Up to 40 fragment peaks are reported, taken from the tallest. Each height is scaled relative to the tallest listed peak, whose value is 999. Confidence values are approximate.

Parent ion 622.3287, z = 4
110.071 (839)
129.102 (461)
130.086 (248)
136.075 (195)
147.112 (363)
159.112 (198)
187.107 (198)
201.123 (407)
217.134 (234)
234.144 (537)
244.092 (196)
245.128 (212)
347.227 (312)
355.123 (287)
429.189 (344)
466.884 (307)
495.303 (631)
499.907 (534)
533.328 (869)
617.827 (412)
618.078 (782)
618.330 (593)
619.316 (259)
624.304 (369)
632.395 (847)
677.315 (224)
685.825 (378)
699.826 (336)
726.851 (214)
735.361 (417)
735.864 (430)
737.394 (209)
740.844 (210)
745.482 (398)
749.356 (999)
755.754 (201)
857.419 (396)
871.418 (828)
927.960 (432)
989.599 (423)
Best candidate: unknown

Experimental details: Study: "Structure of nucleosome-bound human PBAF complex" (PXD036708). The sample material stems from Homo sapiens. Cleaved with trypsin. Fragmentation by HCD; spectra measured on Q Exactive.